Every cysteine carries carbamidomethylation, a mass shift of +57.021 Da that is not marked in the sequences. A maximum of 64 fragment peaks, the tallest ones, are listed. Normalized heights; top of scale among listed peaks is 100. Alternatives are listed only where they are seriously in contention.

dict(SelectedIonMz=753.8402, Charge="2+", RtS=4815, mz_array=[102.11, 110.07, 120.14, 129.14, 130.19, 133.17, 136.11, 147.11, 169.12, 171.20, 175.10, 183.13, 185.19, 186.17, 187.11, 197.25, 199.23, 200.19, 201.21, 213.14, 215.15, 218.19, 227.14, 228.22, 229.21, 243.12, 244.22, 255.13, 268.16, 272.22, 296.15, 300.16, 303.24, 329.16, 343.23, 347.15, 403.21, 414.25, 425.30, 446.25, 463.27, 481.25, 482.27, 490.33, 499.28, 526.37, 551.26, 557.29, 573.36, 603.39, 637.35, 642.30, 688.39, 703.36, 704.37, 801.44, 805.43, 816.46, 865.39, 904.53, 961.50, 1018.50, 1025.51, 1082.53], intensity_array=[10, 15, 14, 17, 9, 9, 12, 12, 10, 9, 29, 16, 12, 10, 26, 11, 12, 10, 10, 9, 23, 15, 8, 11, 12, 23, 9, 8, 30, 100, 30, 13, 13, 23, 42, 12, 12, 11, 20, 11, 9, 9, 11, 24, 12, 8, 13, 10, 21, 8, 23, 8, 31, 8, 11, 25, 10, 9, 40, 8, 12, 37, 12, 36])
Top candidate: (pyro)-EAIEGCLDM(ox)FAPR
Estimated probability: 75%
Alternative assignments: anything else - 25%
Fragment annotation:
120.14,Imm-F
175.10,y(1)
183.13,b(2)
255.13,y(2)-NH3
268.16,a(3)
272.22,y(2)
296.15,b(3)
343.23,y(3)
425.30,b(4)
482.27,b(5)
490.33,y(4)
637.35,y(5)
642.30,b(6)
865.39,y(7)
1025.51,y(8)
1082.53,y(9)

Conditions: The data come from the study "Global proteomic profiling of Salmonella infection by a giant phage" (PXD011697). Derived from Salmonella phage SPN3US. The sample: material: cells; medium: M9CA medium with glucose. The digesting enzyme was trypsin. Data acquired on Orbitrap Fusion Lumos. Fragments were measured at unit resolution, so match them within 0.5 m/z.